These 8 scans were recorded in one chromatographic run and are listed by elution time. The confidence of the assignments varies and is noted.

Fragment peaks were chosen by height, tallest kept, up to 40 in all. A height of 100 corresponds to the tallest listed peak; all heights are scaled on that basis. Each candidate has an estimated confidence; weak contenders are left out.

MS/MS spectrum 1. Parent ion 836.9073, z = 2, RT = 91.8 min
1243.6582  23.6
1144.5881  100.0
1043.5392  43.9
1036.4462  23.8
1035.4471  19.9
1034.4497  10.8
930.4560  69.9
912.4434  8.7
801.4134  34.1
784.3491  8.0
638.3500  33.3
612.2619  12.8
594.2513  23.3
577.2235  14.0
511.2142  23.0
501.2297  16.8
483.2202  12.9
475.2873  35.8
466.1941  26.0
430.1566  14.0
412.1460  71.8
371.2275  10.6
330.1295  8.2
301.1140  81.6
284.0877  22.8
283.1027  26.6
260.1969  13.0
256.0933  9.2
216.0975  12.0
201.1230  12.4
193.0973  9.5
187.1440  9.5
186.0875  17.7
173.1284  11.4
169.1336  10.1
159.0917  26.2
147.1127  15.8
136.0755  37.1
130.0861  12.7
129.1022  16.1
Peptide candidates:
1) ENGQ(deam)VTIEYYSQLK (about even)
2) EN(deam)GQVTIEYYSQLK (less likely)
The fragments leave the site open.
Neutral mass: 1671.800 Da
Fragment matches (first sequence):
- y1, 147.1127
- y2, 260.1969
- y4, 475.2873
- y5, 638.3500
- y6, 801.4134
- y7, 930.4560
- y8, 1043.5392
- y9, 1144.5881
- y10, 1243.6582
- b3, 301.1140
- b4, 430.1566
- y1-H2O, 129.1022
- y1-NH3, 130.0861
- y3-NH3, 371.2275
- y7-H2O, 912.4434
- b3-H2O, 283.1027
- b3-NH3, 284.0877
- b4-H2O, 412.1460
- b5-H2O, 511.2142
- b6-H2O, 612.2619
- a2, 216.0975
- int VT-CO, 173.1284
- int VT, 201.1230
- imm. Y, 136.0755

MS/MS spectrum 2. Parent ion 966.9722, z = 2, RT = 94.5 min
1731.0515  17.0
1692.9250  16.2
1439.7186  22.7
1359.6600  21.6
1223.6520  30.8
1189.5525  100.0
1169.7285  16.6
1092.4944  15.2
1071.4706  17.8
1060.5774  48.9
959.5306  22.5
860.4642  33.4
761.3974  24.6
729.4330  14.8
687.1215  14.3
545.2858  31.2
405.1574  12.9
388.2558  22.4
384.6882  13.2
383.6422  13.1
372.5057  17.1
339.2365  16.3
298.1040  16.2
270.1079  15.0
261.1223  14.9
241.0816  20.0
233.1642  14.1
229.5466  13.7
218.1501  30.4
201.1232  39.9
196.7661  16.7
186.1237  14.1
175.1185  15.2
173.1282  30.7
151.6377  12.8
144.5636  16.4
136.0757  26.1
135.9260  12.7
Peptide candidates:
1) GTSTFSEYTVVNQMAVAK (highly likely)
Mass error: -0.0 ppm; Explained intensity: 35%; Backbone bonds with an ion: 8 of 17; Neutral mass: 1931.930 Da; Cleavage: one end was not made by the enzyme
Fragment matches:
- y2, 218.1501
- y4, 388.2558
- y7, 761.3974
- y8, 860.4642
- y9, 959.5306
- y10, 1060.5774
- y11, 1223.6520
- y13, 1439.7186
- y2-NH3, 201.1232
- imm. Y, 136.0757

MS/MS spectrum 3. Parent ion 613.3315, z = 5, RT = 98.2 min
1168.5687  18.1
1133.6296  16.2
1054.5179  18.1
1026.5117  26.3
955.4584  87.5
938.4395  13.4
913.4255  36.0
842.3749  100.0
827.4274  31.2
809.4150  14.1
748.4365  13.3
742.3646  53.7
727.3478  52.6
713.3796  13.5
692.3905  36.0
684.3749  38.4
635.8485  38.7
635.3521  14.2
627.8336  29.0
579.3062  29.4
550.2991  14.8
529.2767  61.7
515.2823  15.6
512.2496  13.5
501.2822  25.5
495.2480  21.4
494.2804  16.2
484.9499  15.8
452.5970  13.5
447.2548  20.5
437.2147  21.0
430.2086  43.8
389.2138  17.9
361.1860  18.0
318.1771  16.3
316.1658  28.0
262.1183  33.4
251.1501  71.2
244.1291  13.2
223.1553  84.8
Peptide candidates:
1) HIADLAGHKDVILPVPAFNVIN(deam)GGSHAGNK (almost certain)
Mass error: +3.7 ppm; Explained intensity: 73%; Backbone bonds with an ion: 15 of 29; Neutral mass: 3061.621 Da
Fragment matches:
- y3, 318.1771
- y4, 389.2138
- y8, 727.3478
- y9, 842.3749
- y10, 955.4584
- y11, 1054.5179
- y12, 1168.5687
- y15++, 742.3646
- y15+++, 495.2480
- b2, 251.1501
- b4, 437.2147
- b5, 550.2991
- b11++, 579.3062
- b12++, 635.8485
- b13++, 692.3905
- b14+++, 494.2804
- y2-NH3, 244.1291
- y10-NH3, 938.4395
- a2, 223.1553
- int FN, 262.1183
- int PAF, 316.1658
- int FNV, 361.1860
- int PAFN, 430.2086
- int PAFNV, 529.2767

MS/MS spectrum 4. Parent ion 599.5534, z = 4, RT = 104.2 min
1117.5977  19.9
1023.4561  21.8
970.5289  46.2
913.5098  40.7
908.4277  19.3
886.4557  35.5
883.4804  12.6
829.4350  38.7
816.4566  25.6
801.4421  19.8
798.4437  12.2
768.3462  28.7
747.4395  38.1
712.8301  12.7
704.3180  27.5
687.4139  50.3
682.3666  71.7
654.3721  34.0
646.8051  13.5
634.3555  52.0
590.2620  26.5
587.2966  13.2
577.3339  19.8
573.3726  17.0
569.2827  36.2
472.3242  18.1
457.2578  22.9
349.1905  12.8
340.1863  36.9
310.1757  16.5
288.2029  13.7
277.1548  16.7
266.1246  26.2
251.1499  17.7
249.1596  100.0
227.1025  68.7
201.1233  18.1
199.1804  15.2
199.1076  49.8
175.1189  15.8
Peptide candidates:
1) HQYAQEHGLDLDQLLGPGLYK (highly likely)
Mass error: -5.1 ppm; Explained intensity: 21%; Backbone bonds with an ion: 9 of 20; Neutral mass: 2394.184 Da
Fragment matches:
- y2, 310.1757
- y5, 577.3339
- y6, 634.3555
- y7, 747.4395
- b2, 266.1246
- b10++, 590.2620
- b11++, 646.8051
- b12++, 704.3180
- b13++, 768.3462

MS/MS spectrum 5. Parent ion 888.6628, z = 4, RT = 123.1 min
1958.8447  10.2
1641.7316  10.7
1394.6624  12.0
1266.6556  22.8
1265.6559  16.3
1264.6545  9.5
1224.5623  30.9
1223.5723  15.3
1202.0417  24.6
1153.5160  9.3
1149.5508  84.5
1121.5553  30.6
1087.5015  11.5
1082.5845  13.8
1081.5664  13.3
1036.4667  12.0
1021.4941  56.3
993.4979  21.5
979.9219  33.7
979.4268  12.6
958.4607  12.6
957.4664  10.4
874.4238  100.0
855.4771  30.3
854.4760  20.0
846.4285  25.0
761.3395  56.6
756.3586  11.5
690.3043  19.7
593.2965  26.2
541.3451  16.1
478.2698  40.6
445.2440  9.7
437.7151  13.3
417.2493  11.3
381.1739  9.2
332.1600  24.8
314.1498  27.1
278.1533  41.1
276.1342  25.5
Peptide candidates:
1) FRC(cam)PEALFQPSFLGMESC(cam)GIHETTYN(deam)SIMK (highly likely)
Mass error: +5.4 ppm; Explained intensity: 81%; Backbone bonds with an ion: 17 of 29; Neutral mass: 3550.622 Da
Fragment matches:
- y2, 278.1533
- y4, 478.2698
- y5, 593.2965
- y6, 756.3586
- y8, 958.4607
- y9, 1087.5015
- y10, 1224.5623
- y12, 1394.6624
- y14, 1641.7316
- y17, 1958.8447
- y17++, 979.9219
- y18++, 1036.4667
- y20++, 1153.5160
- y21++, 1202.0417
- b5, 690.3043
- b6, 761.3395
- b6++, 381.1739
- b7, 874.4238
- b7++, 437.7151
- b8, 1021.4941
- b9, 1149.5508
- a7, 846.4285
- a8, 993.4979
- a9, 1121.5553
- int FQ, 276.1342
- int PSF-H2O, 314.1498
- int PSF, 332.1600
- int PSFL, 445.2440

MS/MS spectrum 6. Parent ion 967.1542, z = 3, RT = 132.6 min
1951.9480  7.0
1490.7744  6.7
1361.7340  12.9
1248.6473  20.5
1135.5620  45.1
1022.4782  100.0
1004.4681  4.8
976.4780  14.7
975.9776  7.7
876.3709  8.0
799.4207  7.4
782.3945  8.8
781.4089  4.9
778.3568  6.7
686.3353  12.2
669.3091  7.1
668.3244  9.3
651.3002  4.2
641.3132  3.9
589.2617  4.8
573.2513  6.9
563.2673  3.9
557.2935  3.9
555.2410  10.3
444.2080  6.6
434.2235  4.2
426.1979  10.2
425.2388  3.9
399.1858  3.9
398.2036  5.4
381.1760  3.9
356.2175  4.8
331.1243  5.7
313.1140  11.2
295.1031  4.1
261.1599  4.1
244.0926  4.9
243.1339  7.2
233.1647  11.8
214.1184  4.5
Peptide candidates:
1) FLSNGNVTIPGQQDKDLFTETLEAMK selected as M+3 (less likely)
Neutral mass: 2898.441 Da (M+3 peak)
Fragment matches:
- y17++, 975.9776
- b2, 261.1599
- a2, 233.1647
- y17++ 13C, 976.4780

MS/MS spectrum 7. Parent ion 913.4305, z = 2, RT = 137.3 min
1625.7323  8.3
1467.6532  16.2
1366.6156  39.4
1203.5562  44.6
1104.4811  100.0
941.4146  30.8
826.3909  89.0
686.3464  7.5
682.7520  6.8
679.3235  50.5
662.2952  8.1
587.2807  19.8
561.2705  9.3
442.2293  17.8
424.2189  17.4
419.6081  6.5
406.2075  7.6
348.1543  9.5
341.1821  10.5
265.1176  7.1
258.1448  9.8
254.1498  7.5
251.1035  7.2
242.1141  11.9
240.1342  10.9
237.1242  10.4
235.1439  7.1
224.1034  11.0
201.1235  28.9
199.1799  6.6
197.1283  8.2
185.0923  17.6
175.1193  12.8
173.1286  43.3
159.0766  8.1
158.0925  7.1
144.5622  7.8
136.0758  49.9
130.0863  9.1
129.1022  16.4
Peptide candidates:
1) SLGTTYVYDFPEMFR (almost certain)
Mass error: +3.9 ppm; Explained intensity: 76%; Backbone bonds with an ion: 10 of 14; Neutral mass: 1824.846 Da; Cleavage: one end was not made by the enzyme
Fragment matches:
- y1, 175.1193
- y5, 679.3235
- y6, 826.3909
- y7, 941.4146
- y8, 1104.4811
- y9, 1203.5562
- y10, 1366.6156
- y11, 1467.6532
- y13, 1625.7323
- b2, 201.1235
- b3, 258.1448
- y1-NH3, 158.0925
- y5-NH3, 662.2952
- b3-H2O, 240.1342
- b4-H2O, 341.1821
- b5-H2O, 442.2293
- a2, 173.1286
- int GT, 159.0766
- int TY-CO, 237.1242
- int TY, 265.1176
- imm. Y, 136.0758

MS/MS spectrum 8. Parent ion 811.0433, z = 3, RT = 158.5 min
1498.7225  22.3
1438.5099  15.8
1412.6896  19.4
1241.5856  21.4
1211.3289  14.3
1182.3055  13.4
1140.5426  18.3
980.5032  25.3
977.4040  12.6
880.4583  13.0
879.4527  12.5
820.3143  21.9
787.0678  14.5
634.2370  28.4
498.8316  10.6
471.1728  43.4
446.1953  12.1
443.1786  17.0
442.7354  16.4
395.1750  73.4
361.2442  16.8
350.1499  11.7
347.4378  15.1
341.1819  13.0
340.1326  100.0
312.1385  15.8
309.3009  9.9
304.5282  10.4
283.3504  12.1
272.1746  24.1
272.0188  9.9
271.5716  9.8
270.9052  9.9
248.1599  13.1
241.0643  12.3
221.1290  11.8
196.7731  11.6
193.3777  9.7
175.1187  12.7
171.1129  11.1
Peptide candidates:
1) C(pyrocam)PVMYWLSGLTC(cam)TEQNFITK (more likely than not)
Neutral mass: 2430.108 Da
Fragment matches:
- y2, 248.1599
- y3, 361.2442
- y7, 879.4527
- y8, 980.5032
- y9, 1140.5426
- y10, 1241.5856
- y13, 1498.7225
- b2, 241.0643
- b3, 340.1326
- b4, 471.1728
- b5, 634.2370
- b6, 820.3143
- a3, 312.1385
- a4, 443.1786
- int GL, 171.1129
- int YW, 350.1499
- y7 13C, 880.4583

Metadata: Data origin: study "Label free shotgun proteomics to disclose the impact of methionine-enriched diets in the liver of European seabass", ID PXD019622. Sample species: Dicentrarchus labrax. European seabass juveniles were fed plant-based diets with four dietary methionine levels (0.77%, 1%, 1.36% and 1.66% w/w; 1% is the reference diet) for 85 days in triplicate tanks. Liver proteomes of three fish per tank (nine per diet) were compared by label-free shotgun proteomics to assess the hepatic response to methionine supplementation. The sample: material: liver; time: 85 days of feeding. Protease used: trypsin. The mass spectrometer was Q Exactive.